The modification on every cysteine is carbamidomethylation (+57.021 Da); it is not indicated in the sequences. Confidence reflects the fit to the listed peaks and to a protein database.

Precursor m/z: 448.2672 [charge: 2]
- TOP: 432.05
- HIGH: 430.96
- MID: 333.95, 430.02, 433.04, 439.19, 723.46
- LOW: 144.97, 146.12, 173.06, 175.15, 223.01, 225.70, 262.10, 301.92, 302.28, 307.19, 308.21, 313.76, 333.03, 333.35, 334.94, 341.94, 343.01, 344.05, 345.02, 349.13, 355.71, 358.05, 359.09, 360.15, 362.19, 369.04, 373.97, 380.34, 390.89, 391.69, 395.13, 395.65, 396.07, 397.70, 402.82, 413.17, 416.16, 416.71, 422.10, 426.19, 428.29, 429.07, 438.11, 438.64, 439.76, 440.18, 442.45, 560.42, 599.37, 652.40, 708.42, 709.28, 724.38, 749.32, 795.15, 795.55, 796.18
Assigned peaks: 652.40 = y_5; 723.46 = y_6 +A; 749.32 = b_7; 144.97 = a_2; 439.19 = parent-H2O^2; 724.38 = y_6+i
Interpretation: TAATIYKK
Probability: 90%
Not ruled out: none
Chemical formula: C41H70N10O12; Calculated monoisotopic mass: 894.5175 Da; Precursor error: +2.7 ppm; Bond coverage: 3 of 7; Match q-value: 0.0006; Measured neutral mass: 894.520 Da; Stretches of unproven order: T1-A2, T4-K7

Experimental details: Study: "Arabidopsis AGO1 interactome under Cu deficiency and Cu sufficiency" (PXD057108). In terms of species, the sample is from Arabidopsis thaliana. Seedlings grown 12 days on Cu-sufficient or Cu-deficient plates; TST-AGO1 complexes purified on Strep-Tactin XT; short SDS-PAGE, in-gel trypsin digestion, C18 desalting; nanoLC C18 60 min gradient, Orbitrap Fusion positive DDA Top50 with CID ion-trap MS/MS. Conditions of this sample: strain: Col-0; material: seedlings; time: 12 days growth; extract: Strep-Tactin affinity purification of TST-AGO1 complexes. enzyme=trypsin. Which instrument and fragmentation? Orbitrap Fusion and CID. Fragment m/z values are accurate only to about 0.5.